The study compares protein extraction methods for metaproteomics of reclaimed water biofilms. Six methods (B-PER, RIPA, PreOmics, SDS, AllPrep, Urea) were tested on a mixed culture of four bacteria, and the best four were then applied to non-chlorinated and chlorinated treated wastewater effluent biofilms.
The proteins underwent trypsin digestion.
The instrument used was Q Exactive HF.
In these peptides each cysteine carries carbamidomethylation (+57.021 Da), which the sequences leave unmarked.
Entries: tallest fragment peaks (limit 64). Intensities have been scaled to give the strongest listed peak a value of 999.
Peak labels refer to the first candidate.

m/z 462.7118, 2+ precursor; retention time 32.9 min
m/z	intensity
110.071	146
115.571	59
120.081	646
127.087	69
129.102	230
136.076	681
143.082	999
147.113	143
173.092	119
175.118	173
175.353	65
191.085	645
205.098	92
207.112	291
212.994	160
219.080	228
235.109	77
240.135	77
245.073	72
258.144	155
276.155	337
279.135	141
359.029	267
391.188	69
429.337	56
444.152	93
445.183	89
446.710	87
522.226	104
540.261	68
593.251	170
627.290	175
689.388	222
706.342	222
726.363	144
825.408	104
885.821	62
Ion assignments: a2 191.085, y2 276.155, y1-H2O 129.102, b2 219.080, y6 706.342, y5 593.251, y2-H2O 258.144, y1 147.113, y4 522.226, y3 391.188
Leading candidate: SMLAMDEK
ID confidence: 0.99
Modifications: none | Elemental formula: C37H65N9O14S2 | Explained intensity: 31% | Backbone bonds with an ion: 6 of 7 | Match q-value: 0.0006 | Protein: Large ribosomal subunit protein uL23 (rplW, Q839G2) | Residues the ladder does not order: S1-M2